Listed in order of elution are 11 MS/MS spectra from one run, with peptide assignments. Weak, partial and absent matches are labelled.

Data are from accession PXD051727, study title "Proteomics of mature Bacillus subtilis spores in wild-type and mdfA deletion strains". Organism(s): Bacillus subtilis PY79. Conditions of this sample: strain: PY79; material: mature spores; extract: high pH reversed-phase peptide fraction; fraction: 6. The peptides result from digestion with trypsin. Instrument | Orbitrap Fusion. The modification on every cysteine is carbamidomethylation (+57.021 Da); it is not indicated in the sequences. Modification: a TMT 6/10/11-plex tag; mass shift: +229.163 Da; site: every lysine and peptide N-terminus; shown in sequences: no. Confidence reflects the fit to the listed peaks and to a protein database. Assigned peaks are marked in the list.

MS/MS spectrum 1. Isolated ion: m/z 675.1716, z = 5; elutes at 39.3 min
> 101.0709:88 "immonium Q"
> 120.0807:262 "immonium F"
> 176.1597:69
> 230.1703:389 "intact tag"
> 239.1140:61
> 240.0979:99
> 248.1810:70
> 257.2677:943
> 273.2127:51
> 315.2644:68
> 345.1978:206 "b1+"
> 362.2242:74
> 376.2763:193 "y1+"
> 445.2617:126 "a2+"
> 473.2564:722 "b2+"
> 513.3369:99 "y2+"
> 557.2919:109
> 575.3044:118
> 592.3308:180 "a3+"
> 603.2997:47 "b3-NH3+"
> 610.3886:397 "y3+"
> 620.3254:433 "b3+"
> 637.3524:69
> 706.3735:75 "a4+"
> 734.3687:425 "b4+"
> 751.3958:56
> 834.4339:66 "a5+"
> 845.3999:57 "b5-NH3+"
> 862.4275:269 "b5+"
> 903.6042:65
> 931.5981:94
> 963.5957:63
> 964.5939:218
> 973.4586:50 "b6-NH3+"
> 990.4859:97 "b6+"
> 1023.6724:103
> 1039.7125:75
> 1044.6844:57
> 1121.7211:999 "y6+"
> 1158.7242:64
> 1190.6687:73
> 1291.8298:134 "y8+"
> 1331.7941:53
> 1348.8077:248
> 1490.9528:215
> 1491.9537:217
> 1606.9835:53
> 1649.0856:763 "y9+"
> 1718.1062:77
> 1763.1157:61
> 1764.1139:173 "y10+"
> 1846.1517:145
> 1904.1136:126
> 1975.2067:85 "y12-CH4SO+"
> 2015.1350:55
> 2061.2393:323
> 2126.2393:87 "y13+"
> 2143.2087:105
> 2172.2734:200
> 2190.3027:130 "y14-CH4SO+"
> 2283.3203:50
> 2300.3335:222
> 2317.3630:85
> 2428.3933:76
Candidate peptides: {"DQFNQQQQSQM(+15.99)N(+0.98)KGIPGKPHK": 0.65, "DQFNQQQQSQ(+0.98)M(+15.99)NKGIPGKPHK": 0.15, "DQFNQQQQ(+0.98)SQM(+15.99)NKGIPGKPHK": 0.05, "DQFNQQQ(+0.98)QSQM(+15.99)NKGIPGKPHK": 0.05}
The peaks do not settle the modification site.
From protein: Spore coat protein F-like protein YhcQ (yhcQ, P54601)
Taxon: Bacillus subtilis

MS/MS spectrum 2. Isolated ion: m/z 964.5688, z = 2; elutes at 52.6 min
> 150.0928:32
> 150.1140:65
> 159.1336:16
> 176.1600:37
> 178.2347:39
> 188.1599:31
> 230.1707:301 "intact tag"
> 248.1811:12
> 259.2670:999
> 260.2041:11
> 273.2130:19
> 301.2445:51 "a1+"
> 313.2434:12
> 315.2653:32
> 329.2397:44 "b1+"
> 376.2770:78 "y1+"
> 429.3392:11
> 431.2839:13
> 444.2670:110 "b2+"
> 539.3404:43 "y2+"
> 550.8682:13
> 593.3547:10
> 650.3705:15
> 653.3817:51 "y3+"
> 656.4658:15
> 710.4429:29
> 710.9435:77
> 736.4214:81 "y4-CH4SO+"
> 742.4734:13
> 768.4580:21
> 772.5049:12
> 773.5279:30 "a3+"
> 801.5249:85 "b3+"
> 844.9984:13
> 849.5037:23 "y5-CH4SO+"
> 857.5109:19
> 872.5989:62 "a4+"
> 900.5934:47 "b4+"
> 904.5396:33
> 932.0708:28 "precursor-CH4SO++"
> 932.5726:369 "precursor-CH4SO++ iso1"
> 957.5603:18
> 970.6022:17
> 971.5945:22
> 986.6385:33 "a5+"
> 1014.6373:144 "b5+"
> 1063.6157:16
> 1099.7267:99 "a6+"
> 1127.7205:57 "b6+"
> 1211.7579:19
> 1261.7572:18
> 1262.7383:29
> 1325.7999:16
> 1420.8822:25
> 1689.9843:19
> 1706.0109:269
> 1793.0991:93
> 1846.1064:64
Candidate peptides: {"VDKVNIM(+15.99)NYK via the M+1 peak": 0.99}
From protein: Large ribosomal subunit protein uL23 (rplW, P42924)
Taxon: Bacillus subtilis
Order not fixed by the main ion series: none

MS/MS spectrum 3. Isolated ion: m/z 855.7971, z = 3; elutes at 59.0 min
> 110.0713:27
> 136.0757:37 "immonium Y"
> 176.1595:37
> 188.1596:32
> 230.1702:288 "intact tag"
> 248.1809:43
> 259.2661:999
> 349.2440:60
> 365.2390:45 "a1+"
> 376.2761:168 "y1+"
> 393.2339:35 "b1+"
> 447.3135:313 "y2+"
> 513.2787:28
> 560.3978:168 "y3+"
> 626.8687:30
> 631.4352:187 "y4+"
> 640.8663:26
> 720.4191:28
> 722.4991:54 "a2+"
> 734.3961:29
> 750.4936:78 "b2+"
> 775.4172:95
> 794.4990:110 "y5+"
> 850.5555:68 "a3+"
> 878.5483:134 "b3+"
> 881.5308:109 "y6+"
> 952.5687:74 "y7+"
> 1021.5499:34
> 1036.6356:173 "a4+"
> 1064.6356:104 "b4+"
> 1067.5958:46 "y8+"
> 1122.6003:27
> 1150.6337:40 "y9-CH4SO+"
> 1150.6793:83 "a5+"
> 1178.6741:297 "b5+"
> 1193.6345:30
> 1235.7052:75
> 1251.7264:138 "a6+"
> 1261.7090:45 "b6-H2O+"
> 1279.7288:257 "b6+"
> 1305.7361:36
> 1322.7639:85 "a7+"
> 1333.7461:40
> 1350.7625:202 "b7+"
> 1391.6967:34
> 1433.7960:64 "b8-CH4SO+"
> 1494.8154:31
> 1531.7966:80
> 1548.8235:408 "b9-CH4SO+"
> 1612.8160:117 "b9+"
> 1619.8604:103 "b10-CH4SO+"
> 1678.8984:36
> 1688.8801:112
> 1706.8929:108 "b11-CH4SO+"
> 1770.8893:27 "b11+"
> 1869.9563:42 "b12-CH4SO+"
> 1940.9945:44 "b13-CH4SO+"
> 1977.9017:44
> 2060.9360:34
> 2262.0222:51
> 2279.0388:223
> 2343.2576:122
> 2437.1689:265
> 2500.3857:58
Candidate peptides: {"YKQWNTAM(+15.99)DASYAIAK via the M+1 peak": 0.99}
From protein: Uncharacterized protein YtoQ (ytoQ, O34305)
Taxon: Bacillus subtilis
Order not fixed by the main ion series: none

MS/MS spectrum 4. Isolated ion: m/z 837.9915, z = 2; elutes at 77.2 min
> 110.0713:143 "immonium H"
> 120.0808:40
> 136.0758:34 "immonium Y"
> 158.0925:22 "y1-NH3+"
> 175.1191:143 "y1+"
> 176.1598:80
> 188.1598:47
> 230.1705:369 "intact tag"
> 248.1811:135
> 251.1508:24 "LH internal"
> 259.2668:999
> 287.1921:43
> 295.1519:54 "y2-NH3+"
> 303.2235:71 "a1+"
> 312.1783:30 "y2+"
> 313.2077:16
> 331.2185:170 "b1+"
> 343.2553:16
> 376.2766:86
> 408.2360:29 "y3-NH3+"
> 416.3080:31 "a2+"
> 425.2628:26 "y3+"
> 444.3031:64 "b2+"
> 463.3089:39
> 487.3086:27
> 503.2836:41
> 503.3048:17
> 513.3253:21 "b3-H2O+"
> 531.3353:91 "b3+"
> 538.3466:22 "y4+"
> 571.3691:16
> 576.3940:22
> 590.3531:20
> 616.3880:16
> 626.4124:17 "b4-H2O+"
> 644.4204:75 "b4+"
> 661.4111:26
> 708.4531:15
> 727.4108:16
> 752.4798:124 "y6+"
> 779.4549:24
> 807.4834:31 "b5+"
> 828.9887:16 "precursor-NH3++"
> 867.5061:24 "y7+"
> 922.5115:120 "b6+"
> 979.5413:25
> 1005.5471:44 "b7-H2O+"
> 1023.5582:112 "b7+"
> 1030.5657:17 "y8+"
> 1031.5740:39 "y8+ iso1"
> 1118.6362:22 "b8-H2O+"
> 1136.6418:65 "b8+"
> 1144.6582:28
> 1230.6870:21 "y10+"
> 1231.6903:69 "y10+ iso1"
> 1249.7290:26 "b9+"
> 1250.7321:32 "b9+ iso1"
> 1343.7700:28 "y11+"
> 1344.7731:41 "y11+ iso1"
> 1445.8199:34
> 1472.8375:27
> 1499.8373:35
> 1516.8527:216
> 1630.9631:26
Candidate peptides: {"TISLYDTIILHR via the M+1 peak": 0.99}
From protein: Bifunctional oligoribonuclease and PAP phosphatase NrnA (nrnA, O34600)
Taxon: Bacillus subtilis
Order not fixed by the main ion series: none

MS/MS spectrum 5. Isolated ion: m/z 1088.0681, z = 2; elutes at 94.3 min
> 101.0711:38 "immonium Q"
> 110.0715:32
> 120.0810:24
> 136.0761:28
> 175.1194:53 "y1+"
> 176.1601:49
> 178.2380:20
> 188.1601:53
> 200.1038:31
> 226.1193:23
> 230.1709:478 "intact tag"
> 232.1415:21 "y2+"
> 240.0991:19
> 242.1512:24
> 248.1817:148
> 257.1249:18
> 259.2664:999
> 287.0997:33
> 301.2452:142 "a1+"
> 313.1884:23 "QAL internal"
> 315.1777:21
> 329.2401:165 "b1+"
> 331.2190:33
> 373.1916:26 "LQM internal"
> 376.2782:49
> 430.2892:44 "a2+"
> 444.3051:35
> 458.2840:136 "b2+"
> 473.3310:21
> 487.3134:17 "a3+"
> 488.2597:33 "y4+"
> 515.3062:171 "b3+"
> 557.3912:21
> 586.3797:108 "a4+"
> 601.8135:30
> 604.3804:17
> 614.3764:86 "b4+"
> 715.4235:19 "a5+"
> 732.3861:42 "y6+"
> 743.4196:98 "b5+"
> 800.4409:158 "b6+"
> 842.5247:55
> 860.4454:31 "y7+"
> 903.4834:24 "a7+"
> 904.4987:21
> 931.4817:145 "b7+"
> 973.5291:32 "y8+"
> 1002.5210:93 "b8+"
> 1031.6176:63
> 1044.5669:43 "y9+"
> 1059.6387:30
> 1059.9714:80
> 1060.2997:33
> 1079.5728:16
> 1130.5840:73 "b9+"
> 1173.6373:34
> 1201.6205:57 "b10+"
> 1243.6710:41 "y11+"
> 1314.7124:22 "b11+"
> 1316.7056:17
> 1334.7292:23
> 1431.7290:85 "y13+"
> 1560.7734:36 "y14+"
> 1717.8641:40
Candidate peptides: {"VEGVEGMAQALQMIQQGR via the M+1 peak": 0.99}
From protein: L-cystine-binding protein TcyA (tcyA, P42199)
Taxon: Bacillus subtilis
Order not fixed by the main ion series: M13-I14

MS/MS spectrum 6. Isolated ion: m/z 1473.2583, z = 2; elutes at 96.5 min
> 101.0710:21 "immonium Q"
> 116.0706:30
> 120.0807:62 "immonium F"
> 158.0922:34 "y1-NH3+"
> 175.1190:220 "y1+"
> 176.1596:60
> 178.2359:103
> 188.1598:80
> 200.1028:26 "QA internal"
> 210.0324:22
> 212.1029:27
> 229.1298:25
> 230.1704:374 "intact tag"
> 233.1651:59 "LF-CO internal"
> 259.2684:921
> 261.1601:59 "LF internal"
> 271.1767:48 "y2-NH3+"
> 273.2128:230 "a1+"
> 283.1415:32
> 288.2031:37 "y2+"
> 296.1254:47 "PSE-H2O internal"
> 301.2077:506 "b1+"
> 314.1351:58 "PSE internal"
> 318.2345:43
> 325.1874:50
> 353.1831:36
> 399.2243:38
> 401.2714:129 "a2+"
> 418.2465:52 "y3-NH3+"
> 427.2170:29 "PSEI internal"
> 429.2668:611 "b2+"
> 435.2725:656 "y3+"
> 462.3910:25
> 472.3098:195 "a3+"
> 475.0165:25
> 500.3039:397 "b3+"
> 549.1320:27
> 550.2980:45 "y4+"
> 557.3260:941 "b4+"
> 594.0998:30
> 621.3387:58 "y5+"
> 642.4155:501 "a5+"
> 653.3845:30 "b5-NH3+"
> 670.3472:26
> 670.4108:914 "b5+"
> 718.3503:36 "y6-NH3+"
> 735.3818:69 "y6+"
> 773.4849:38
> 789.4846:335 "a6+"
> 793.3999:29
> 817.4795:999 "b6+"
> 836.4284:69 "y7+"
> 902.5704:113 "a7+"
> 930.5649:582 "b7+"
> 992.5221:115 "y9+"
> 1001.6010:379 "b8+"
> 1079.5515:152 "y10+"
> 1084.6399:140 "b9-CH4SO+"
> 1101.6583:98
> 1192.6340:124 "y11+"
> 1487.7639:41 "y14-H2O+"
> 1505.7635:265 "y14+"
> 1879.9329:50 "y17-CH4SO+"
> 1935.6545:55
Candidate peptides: {"AQAGLFLAM(+15.99)QYPSEISGVTNADFLR via the M+1 peak": 0.98}
From protein: Vegetative protein 296 (sufC, P80866)
Taxon: Bacillus subtilis
Order not fixed by the main ion series: M9-Y11, P12-E14, G17-V18

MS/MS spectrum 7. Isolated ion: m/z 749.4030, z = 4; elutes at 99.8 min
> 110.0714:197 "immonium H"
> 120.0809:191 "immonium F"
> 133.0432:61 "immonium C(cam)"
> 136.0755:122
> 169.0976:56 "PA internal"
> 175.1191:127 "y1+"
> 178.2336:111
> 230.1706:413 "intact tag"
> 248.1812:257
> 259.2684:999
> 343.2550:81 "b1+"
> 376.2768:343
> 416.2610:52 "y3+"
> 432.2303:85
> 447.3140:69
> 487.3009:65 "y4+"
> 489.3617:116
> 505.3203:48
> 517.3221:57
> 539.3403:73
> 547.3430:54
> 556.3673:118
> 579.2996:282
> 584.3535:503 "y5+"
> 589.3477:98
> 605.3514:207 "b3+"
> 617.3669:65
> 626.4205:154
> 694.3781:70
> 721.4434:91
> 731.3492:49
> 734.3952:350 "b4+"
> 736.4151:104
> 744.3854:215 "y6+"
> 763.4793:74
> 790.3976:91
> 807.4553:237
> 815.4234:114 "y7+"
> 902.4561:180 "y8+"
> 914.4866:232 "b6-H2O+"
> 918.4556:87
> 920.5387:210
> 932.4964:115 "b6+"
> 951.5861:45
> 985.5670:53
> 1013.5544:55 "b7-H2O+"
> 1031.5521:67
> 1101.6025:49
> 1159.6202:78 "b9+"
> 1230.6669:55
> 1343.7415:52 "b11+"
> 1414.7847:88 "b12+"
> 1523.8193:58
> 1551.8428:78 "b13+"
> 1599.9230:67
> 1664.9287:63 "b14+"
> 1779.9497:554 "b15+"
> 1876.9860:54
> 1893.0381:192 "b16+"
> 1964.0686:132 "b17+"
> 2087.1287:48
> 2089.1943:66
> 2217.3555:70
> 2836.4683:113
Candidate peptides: {"LFDEPTVAGLAAHLDLAQSACPALQR via the M+1 peak": 0.99}
From protein: Dimodular nonribosomal peptide synthase (dhbF, P45745)
Taxon: Bacillus subtilis
Order not fixed by the main ion series: F2-D3, P5-T6, V7-G9, L10-A11, L24-Q25

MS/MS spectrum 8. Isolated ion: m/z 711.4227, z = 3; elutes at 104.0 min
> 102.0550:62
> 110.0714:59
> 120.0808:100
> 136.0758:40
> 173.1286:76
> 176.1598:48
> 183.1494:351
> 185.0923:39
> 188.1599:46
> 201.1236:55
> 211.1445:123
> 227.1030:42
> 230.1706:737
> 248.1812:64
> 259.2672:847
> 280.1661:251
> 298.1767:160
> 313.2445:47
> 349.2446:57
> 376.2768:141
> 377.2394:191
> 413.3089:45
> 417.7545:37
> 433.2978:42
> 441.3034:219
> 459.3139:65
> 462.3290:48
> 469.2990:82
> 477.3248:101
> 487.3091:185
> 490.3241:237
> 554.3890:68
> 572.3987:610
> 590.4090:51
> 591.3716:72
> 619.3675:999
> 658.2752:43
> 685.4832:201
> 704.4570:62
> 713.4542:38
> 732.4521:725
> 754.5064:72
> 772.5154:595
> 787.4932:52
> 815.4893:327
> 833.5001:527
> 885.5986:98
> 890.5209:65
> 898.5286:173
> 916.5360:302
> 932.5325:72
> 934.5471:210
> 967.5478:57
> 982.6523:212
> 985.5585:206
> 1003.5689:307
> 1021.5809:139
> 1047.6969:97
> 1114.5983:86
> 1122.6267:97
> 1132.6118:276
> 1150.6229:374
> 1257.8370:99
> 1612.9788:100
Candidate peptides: none found

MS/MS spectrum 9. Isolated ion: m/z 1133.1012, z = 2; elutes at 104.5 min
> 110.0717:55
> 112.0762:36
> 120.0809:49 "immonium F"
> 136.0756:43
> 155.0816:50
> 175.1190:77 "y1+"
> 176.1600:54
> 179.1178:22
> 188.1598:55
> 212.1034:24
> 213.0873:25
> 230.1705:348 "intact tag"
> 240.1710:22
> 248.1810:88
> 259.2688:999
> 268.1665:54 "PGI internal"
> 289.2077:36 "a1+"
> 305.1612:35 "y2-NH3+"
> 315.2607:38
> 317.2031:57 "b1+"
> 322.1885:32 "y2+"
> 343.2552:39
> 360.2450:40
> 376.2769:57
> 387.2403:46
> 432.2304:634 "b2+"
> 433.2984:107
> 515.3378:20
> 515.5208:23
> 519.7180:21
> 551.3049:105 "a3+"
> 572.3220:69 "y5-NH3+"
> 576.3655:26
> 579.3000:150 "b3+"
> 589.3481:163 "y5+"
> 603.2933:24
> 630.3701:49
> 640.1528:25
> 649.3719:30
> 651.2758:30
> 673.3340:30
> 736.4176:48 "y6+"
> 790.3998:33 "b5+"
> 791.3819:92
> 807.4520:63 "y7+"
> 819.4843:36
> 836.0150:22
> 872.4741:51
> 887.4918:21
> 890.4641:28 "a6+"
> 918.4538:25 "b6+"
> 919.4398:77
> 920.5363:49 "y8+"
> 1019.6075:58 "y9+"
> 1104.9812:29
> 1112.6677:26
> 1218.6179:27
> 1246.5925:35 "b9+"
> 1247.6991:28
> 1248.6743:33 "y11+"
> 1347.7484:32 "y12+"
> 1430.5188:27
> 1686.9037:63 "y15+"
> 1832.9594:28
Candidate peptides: {"SDFPNQVNN(+0.98)VLAFPGIFR": 0.65, "SDFPNQVN(+0.98)NVLAFPGIFR": 0.20, "SDFPN(+0.98)QVNNVLAFPGIFR": 0.10}
The peaks do not settle the modification site.
From protein: Bifunctional malic/malolactic enzyme (ytsJ, O34962)
Taxon: Bacillus subtilis

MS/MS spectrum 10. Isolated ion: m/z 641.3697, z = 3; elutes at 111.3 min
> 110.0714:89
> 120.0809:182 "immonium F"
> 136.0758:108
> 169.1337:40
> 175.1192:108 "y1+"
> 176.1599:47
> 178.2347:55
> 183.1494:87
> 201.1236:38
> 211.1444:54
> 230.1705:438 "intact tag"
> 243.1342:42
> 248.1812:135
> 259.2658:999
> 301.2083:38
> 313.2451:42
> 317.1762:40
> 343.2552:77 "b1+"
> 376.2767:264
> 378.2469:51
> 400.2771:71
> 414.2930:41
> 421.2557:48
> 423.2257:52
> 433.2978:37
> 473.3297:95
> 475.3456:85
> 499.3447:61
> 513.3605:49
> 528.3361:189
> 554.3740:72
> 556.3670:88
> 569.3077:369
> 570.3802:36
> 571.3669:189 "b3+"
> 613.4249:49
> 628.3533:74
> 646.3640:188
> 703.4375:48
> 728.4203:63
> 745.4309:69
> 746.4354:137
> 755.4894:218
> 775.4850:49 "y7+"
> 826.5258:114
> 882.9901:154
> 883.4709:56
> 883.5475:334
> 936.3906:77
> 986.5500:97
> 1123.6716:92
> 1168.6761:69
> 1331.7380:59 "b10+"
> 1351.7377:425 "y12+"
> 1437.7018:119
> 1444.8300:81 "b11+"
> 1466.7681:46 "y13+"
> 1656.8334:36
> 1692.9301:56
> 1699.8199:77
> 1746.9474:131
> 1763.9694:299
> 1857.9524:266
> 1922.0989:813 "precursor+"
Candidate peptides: {"LLDIQSPELAIVFGR and a sodium ion in place of a proton (+21.982 Da), position not fixed by the fragments": 0.25}

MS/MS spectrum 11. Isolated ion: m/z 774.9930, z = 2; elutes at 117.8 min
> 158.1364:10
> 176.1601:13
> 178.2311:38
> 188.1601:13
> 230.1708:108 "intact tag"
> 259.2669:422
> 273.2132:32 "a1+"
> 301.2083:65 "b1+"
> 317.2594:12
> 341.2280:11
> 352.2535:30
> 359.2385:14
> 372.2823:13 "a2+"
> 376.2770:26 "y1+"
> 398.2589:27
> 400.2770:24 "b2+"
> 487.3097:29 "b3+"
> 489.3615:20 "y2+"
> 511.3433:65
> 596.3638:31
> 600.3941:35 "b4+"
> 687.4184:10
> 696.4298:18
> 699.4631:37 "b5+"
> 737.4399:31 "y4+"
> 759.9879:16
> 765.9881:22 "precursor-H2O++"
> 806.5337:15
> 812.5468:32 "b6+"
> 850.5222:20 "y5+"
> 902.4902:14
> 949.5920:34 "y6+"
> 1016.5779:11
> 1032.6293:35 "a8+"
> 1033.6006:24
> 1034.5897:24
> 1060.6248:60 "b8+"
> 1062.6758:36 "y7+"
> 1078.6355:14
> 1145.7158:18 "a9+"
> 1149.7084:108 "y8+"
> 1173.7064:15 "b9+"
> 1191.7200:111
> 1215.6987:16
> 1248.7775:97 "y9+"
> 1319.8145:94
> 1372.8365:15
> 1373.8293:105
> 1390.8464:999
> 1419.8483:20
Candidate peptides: {"AVSLVLPELK with a sodium ion in place of a proton (+21.982 Da); the site is not settled": 0.90}
From protein: Glyceraldehyde-3-phosphate dehydrogenase 1 (gapA, P09124)
Taxon: Bacillus subtilis